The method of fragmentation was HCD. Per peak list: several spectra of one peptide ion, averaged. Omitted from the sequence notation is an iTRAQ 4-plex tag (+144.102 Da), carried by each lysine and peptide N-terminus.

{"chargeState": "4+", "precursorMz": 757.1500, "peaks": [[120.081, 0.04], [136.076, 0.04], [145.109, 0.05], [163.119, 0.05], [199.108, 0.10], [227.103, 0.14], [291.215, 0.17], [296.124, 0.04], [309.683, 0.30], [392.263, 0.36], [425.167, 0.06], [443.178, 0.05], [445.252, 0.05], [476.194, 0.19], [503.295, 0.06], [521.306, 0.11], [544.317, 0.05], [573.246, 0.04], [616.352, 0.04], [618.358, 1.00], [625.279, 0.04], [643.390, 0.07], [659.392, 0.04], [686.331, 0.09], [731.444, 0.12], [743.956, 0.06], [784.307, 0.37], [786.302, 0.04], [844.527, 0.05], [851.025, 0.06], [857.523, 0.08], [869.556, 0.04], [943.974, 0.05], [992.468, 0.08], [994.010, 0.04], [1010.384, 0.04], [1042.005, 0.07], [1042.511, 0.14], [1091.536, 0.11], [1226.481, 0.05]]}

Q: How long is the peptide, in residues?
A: The peptide is 23 residues long.

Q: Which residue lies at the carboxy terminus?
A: K, lysine.

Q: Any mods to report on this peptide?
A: Yes, list oxidation on M2 and phosphorylation on S3.

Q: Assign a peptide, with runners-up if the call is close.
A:
1. DM[+15.9949]S[+79.9663]PLPESEVTLGKDVVILPETK (confidence 99%)

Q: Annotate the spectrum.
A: 618.358 (y4), 784.307 (b5), 392.263 (y2), 309.683 (y4++), 476.194 (b3-H3PO4), 291.215 (y1), 227.103 (internal-PE), 1042.511 (b16++ 13C), 731.444 (y5), 521.306 (y3), 1091.536 (b17++), 199.108 (internal-PE-CO), 686.331 (b5-H3PO4), 992.468 (b15++), 1042.005 (b16++), 743.956 (y11++), 503.295 (y3-H2O), 851.025 (y13++), 445.252 (internal-GKD), 544.317 (internal-GKDV), 844.527 (y6), 145.109 (tag ion), 443.178 (internal-PESE), 1226.481 (b9), 573.246 (b4-H3PO4)

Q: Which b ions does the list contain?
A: b5, b9, b15, b16 and b17.

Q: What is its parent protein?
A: Microtubule-associated protein 4 (Map4, P27546), residues 473 to 495.

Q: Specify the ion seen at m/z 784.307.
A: The identity of the m/z 784.307 peak is b5: the first 5 residues (DMSPL), charge 1+.